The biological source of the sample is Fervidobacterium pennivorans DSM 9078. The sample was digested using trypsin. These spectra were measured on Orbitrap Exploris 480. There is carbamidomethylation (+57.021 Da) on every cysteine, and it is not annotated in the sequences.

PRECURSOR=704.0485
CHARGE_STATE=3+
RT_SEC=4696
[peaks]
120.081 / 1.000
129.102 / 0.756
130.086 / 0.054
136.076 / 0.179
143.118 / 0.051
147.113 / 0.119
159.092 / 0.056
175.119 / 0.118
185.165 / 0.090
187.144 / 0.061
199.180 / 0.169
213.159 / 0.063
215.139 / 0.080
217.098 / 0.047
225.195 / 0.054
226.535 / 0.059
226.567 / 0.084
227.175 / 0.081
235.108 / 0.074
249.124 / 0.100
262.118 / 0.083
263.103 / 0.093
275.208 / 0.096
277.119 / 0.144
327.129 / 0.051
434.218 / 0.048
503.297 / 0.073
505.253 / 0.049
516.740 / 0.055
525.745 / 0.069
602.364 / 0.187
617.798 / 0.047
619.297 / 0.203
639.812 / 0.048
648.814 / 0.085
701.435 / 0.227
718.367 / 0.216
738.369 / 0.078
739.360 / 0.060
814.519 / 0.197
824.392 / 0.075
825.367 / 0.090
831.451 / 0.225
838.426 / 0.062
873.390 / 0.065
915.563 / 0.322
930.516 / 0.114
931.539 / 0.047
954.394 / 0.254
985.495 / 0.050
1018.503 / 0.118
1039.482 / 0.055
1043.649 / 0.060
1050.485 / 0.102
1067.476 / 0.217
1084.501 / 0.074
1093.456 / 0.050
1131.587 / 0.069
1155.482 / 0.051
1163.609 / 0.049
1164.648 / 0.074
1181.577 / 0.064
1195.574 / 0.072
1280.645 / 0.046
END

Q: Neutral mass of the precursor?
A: Applying (m/z − 1.00728) × 3 yields 2109.124 Da.

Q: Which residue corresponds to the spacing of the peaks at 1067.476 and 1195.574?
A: The observed gap, 128.098, agrees with the residue mass of lysine (K), 128.095.

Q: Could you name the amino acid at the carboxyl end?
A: Arginine (R)

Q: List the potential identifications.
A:
* YDRNFEELKTLVVSQIR [secure]

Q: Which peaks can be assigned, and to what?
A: 175.119: y1; 503.297: y4; 602.364: y5; 701.435: y6; 814.519: y7; 915.563: y8; 1043.649: y9; 825.367: b6; 954.394: b7; 1067.476: b8; 1195.574: b9; 648.814: b10^2; 639.812: b10-H2O^2; 1039.482: a8; 185.165: internal LV-CO; 187.144: internal TL-CO; 213.159: internal LV; 215.139: internal TL; 249.124: internal FE-CO; 262.118: internal NF; 277.119: internal FE; 120.081: Imm-F; 136.076: Imm-Y

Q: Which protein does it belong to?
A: Uncharacterized protein (Ferpe_1834, H9UEE2), residues 77 to 93.

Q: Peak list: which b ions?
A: b6, b7, b8, b9 and b10.

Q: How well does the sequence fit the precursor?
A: The error is +0.9 ppm, given a calculated m/z of 704.0479.

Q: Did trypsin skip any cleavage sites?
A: The count is 2, after R3 and K9.